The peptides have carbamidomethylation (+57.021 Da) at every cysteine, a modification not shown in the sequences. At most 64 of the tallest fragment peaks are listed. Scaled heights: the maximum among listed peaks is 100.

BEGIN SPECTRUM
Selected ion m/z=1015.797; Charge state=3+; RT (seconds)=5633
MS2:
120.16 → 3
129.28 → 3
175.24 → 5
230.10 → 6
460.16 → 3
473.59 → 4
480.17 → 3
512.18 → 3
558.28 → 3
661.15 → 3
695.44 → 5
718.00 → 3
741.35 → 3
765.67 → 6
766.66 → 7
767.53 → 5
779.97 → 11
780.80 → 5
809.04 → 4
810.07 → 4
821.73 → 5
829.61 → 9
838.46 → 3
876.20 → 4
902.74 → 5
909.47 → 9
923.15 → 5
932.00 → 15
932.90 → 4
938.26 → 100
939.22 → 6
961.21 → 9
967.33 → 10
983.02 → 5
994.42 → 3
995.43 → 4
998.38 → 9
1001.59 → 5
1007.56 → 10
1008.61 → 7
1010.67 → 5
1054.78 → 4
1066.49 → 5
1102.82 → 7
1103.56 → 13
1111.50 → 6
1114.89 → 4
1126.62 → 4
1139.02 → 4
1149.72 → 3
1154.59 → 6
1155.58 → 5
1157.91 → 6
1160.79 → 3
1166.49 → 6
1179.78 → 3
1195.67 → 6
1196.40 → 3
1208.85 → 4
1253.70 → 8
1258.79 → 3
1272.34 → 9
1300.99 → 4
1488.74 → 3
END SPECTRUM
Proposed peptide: FSPN[Deamidated]GPIQGVDDSNPHEVFGLAAEMMER
Confidence: more likely than not, 80%
Marked peaks: 175.24 (y1); 695.44 (y5); 1007.56 (y9); 1154.59 (y10); 1253.70 (y11); 809.04 (y14^2+); 909.47 (y16^2+); 967.33 (y17^2+); 1102.82 (y20^2+); 998.38 (b10); 932.00 (y26-18^3+); 961.21 (y27-18^3+ or y27-17^3+); 1008.61 (y9 iso1); 1155.58 (y10 iso1)

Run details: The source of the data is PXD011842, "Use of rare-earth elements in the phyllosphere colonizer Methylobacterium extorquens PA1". Sampled organism(s): Methylorubrum extorquens PA1. The sample: strain: PA1; material: bacterial cells. Proteolysis was carried out with trypsin. MS2 spectra: HCD, acquired on Orbitrap Fusion. The fragment scans are low resolution (about ±0.5 m/z).